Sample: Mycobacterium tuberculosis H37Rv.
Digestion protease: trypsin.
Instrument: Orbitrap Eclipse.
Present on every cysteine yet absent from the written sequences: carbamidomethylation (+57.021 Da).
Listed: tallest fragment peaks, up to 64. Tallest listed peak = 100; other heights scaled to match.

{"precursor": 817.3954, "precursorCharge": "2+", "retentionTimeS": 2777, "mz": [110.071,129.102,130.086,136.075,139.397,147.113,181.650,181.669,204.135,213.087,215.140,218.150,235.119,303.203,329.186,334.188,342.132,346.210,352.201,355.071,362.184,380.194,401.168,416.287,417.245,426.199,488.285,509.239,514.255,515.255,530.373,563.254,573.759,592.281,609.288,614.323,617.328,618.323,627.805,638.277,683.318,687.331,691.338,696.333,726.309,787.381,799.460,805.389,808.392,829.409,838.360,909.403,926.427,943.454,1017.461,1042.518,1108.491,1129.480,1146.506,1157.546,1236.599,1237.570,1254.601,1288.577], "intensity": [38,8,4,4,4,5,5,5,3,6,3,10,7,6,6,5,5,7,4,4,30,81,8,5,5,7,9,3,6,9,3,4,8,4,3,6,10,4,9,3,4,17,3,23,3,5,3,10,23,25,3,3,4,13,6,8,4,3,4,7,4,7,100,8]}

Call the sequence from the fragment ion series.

The precursor appears at m/z 817.3954 with charge 2+; its neutral mass is 1632.776 Da.

The y ions, taken from the C-terminus, build up from water plus a proton (19.018):
y1 147.113: +128.095 = K
y2 218.150: +71.037 = A
y3 346.210: +128.060 = Q
y4 417.245: +71.035 = A
y5 488.285: +71.040 = A
y6 617.328: +129.043 = E
y8 829.409: +212.081 = a gap, perhaps D + P
y9 943.454: +114.045 = N
y10 1042.518: +99.064 = V
y11 1157.546: +115.028 = D
y12 1254.601: +97.055 = P
From the last y ion up to MH+: 379.18 = an open gap

Start at 1.007 (a proton) and follow the b series from the N-terminus:
b(n) 380.194: +379.187 = an open gap
b(n) 592.281: +212.087 = a gap, perhaps D + P
b(n) 691.338: +99.057 = V
b(n) 805.389: +114.051 = N
b(n) 1017.461: +212.072 = a gap, perhaps D + P
b(n) 1146.506: +129.045 = E
b(n) 1288.577: +142.071 = tentatively A + A
MH+ less water exceeds the last b ion by 327.20, corresponding to an open gap

Combined: <gap 379.187>PDVN<gap 212.072>EAAQAK. These steps give only the mass of each gap.

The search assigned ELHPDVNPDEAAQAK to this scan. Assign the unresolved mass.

379.187: ELH, 379.186 by calculation
212.072: PD, 212.080 by calculation
Calculated mass 1632.774 Da; observed 1632.776 Da.

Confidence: 99%
Fragment annotation:
mz,ion
110.071,imm. H
129.102,y1-H2O
130.086,y1-NH3
147.113,y1
213.087,internal PD
215.140,a2
218.150,y2
235.119,internal HP
329.186,y3-NH3
342.132,internal PDE
346.210,y3
352.201,a3
362.184,b3-H2O
380.194,b3
417.245,y4
426.199,internal PDVN
488.285,y5
509.239,b9²⁺
573.759,b10²⁺
592.281,b5
617.328,y6
627.805,y12²⁺
638.277,internal PDVNPD
687.331,y13-H2O²⁺
691.338,b6
696.333,y13²⁺
787.381,b7-H2O
805.389,b7
808.392,parent-H2O²⁺
829.409,y8
926.427,y9-NH3
943.454,y9
1017.461,b9
1042.518,y10
1129.480,b10-NH3
1146.506,b10
1157.546,y11
1236.599,y12-H2O
1237.570,y12-NH3
1254.601,y12
1288.577,b12